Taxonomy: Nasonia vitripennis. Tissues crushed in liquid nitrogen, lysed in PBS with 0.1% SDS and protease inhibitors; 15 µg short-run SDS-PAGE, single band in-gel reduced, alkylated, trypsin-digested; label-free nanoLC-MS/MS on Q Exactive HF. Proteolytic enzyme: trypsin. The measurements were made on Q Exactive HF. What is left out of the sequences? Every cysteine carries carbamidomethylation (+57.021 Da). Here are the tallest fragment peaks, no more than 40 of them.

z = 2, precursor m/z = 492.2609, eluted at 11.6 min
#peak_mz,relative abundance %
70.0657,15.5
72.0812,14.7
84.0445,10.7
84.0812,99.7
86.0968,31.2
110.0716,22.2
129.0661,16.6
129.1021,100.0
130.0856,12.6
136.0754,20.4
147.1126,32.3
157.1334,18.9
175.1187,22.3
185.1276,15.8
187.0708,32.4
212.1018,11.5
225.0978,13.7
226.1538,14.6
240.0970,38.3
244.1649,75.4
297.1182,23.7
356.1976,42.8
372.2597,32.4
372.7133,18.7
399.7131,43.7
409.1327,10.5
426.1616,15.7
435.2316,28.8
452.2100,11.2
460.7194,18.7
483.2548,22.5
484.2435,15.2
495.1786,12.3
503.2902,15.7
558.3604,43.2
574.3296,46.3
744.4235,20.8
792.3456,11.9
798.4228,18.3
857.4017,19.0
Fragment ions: 129.1021 -> y1-H2O | 84.0812 -> imm. K-NH3 | 244.1649 -> y2 | 558.3604 -> y5 | 240.0970 -> b2 | 372.2597 -> y3 | 147.1126 -> y1 | 297.1182 -> b3 | 483.2548 -> p-H2O++ | 744.4235 -> y7 | 372.7133 -> y7++ | 426.1616 -> b4 | 70.0657 -> imm. P | 72.0812 -> imm. V | 226.1538 -> y2-H2O | 130.0856 -> y1-NH3 | 495.1786 -> b5-H2O | 212.1018 -> a2 | 84.0445 -> a1 | 409.1327 -> b4-NH3
Sequence: [-17.0265]-QQGESVKPK (prob. 99%)
Modified residues: cyclisation to pyroglutamate on the N-terminus | Chemical formula: C42H70N12O15 | Theoretical neutral mass: 982.5084 Da | Precursor error: -1.1 ppm | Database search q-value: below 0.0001 | From protein: Ubiquinone biosynthesis O-methyltransferase, mitochondrial (100119297, A0A7M7GD95) | Position in protein: 28-36 | Protein's organism: Nasonia vitripennis | Measured neutral mass: 982.507 Da | Residues the ladder does not order: Q1-Q2, S5-V6